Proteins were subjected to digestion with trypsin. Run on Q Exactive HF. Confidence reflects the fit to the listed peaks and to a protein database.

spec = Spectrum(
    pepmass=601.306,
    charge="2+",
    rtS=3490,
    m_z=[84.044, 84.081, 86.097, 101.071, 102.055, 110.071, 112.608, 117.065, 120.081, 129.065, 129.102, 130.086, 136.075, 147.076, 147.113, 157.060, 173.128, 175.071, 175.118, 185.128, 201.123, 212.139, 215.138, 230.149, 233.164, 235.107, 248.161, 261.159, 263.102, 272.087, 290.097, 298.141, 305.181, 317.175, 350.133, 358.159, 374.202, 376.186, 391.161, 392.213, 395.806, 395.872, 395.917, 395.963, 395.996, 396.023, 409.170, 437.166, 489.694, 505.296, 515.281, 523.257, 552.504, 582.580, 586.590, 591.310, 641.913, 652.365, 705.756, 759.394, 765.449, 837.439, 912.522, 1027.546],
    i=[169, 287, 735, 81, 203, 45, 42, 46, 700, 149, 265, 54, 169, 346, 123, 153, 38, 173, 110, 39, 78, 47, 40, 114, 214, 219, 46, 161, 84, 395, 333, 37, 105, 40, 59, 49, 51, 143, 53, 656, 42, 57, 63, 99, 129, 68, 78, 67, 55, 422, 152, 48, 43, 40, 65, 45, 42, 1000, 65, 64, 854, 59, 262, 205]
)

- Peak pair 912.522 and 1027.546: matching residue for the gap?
  For a gap of 115.024, the match is aspartate (D), with residue mass 115.027.

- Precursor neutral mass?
  Neutral mass: 1200.597 Da; formula: (m/z − 1.00728) × 2.

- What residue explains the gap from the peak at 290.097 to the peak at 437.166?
  Delta = 147.069; match: phenylalanine (F) (residue mass 147.068).

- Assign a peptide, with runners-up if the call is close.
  {"SSDFLFISGTK": "99%"}

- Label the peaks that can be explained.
  y1 147.113; y2 248.161; y3 305.181; y4 392.213; y5 505.296; y6 652.365; y7 765.449; y8 912.522; y9 1027.546; b2 175.071; b3 290.097; b4 437.166; y1-H2O 129.102; y1-NH3 130.086; y2-H2O 230.149; y4-H2O 374.202; b2-H2O 157.060; b3-H2O 272.087; a2 147.076; a4 409.170; int(IS-CO) 173.128; int(IS) 201.123; int(FL-CO) 233.164; int(DF-CO) 235.107; int(FL) 261.159; int(DF) 263.102; int(SDF) 350.133; int(DFL) 376.186; int(DFLF) 523.257; K-NH3 immonium 84.081; L/I immonium 86.097; F immonium 120.081

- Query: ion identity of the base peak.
  m/z 652.365 = y6; the last 6 residues (FISGTK), charge 1+.